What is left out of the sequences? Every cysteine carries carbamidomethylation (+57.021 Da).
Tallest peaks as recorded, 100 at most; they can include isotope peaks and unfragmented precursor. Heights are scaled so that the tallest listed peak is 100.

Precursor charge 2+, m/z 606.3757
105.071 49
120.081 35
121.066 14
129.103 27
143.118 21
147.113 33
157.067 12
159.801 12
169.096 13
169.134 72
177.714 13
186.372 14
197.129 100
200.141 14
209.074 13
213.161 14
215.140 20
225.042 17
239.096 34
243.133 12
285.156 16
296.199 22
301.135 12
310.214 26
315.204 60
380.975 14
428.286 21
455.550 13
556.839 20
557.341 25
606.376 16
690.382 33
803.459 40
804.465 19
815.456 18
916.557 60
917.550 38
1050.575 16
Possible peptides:
  VPVLLFDLPAK [almost certain]
Modified residues: none | Molecular formula: C60H98N12O14 | Theoretical neutral mass: 1210.7325 Da | Precursor mass error: +3.5 ppm | Matched intensity: 65% | Bonds covered: 8 of 10 | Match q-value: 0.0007 | Observed mass: 1210.737 Da | Residues whose order the peaks leave open: F6-D7, P9-A10
Interpreted peaks: 197.129: b2 | 169.134: a2 | 315.204: y3 | 916.557: y8 | 803.459: y7 | 120.081: imm(F) | 147.113: y1 | 690.382: y6 | 129.103: y1-H2O | 310.214: internal-PVL | 557.341: y10(2+) iso1 | 296.199: b3 | 428.286: y4 | 556.839: y10(2+) | 804.465: y7 iso1 | 606.376: precursor(2+) | 213.161: internal-VL | 200.141: y2-H2O | 169.096: internal-PA

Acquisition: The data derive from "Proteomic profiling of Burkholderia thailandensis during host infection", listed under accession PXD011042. Species listed for the study: Homo sapiens and Burkholderia thailandensis. Conditions of this sample: extract: total lysate (input); fraction: gel band 9. Protein digestion was performed with trypsin. Measured on Q Exactive.